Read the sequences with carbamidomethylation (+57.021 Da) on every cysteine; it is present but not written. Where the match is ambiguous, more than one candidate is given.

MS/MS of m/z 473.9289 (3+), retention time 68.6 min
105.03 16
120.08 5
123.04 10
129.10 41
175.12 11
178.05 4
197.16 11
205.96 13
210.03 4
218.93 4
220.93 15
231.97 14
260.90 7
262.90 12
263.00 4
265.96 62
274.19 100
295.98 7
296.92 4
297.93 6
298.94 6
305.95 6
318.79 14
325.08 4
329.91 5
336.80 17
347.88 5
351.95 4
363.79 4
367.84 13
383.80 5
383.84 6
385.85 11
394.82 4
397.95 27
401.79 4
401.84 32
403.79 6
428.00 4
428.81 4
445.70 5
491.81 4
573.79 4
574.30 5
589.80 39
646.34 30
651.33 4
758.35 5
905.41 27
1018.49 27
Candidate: KLFNLSRGDDVR (very likely, 90%)
Modifications: none
Mass error: +1.3 ppm
Explained intensity: 29%
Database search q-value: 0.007
Order not shown by the fragments: F3-D10
Peak annotations: 274.19 [y2], 589.80 [y10^2+], 646.34 [y11^2+], 175.12 [y1], 574.30 [b10^2+ isotope], 120.08 [immonium F], 573.79 [b10^2+]

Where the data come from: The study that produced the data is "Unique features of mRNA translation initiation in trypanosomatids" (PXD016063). Organisms in this study: Leishmania tarentolae and Trypanosoma cruzi strain CL Brener. Enzyme: trypsin. Instrument | Q Exactive.